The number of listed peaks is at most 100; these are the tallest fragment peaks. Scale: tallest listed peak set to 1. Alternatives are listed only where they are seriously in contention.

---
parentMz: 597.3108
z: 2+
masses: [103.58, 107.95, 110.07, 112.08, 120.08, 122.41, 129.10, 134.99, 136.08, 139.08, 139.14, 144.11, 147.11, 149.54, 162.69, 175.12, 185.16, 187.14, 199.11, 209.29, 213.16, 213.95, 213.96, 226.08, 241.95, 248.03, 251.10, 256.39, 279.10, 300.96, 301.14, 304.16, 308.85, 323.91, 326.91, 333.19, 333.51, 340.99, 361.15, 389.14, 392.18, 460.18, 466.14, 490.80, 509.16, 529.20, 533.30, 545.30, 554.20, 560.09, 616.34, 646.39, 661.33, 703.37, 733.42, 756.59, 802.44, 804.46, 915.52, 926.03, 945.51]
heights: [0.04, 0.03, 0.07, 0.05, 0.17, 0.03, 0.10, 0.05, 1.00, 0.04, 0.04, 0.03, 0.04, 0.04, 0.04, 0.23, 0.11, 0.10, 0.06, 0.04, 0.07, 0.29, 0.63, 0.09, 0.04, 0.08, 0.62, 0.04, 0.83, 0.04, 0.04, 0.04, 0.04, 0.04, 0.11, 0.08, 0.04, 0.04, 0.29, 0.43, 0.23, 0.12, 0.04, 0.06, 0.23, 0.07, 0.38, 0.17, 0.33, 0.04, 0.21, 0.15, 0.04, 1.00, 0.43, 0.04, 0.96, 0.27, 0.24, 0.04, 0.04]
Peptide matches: {"DYIVSALQER": 0.99}
Chemical formula: C52H84N14O18
Theoretical neutral mass: 1192.6088 Da
Precursor error: -1.5 ppm
Backbone bonds with an ion: 7 of 9
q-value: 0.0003
Taxon: Synechocystis sp.
Order not fixed by the main ion series: D1-Y2, L7-Q8
Ions assigned: {"imm Y": 136.08, "y1": 175.12, "internal IV-CO": 185.16, "internal IV": 213.16, "a2": 251.10, "b2": 279.10, "y2": 304.16, "b3": 392.18, "y4": 545.30, "y5": 616.34, "y6": 703.37, "y7": 802.44, "y8": 915.52}

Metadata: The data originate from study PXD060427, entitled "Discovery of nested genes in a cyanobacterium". The sample is from Synechocystis sp. PCC 6803. Sample conditions: strain: PCC 6803 wild type; material: cells; genotype: wild type carrying rhamnose-inducible FLAG-tagged protein plasmid; medium: CD medium, high-density cultivation; time: 24 h after rhamnose induction; extract: anti-FLAG co-immunoprecipitation eluate. Peptides were generated by digestion with trypsin. Instrument | Q Exactive HF. Charge deconvolution was applied to those fragments whose charge was readable.